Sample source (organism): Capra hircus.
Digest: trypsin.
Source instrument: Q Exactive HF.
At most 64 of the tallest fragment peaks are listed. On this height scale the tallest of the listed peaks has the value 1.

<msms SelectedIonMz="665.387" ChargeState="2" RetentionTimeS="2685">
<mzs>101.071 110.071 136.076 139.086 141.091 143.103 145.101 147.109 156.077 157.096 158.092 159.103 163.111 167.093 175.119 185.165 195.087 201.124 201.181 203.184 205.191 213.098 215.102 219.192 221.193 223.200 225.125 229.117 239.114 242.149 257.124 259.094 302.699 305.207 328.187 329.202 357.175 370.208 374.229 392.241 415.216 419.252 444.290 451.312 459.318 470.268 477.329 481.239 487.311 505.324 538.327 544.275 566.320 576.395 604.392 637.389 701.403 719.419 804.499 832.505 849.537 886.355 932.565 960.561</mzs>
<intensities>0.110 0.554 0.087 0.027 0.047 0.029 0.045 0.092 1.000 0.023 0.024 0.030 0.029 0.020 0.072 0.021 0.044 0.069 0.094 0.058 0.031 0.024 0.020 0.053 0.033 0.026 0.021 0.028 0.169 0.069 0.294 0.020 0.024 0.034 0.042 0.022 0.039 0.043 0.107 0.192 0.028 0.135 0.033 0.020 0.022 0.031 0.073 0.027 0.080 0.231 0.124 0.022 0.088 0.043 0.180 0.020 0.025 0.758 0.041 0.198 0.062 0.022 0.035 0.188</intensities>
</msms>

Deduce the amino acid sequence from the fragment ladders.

The precursor's neutral mass is 1328.759 Da, given m/z 665.387 and charge 2+.

Beginning at water plus a proton (19.018), read the y ions from the C-terminus:
y1 156.077: +137.059 = H
y2 257.124: +101.047 = T
y3 370.208: +113.084 = L/I
MH+ minus the last y ion: 959.56 = a stretch that the mass alone does not identify

From the N-terminus, the b series, with one proton (1.007) as its origin:
b1 392.241: +391.234 = S with the terminal +304.21
b2 505.324: +113.083 = L/I
b3 604.392: +99.068 = V
b4 719.419: +115.027 = D
b5 832.505: +113.086 = L/I
b6 960.561: +128.056 = Q
Between the last b ion and the whole peptide (MH+ - H2O): 351.20 = a stretch that the mass alone does not identify

So the match is [+304.2054]-SLVDLQLTH, and its mass works out to 1328.761 Da. These steps cannot tell L from I.

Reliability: firm
Annotated peaks: 156.077 y1+ | 257.124 y2+ | 370.208 y3+ | 392.241 b1+ | 505.324 b2+ | 604.392 b3+ | 719.419 b4+ | 832.505 b5+ | 960.561 b6+ | 239.114 y2-H2O+ | 481.239 y4-NH3+ | 487.311 b2-H2O+ | 701.403 b4-H2O+ | 477.329 a2+ | 576.395 a3+ | 932.565 a6+ | 201.124 internal-DL-CO | 215.102 internal-VD | 229.117 internal-DL | 242.149 internal-LQ | 328.187 internal-LVD | 357.175 internal-DLQ | 101.071 immonium Q | 110.071 immonium H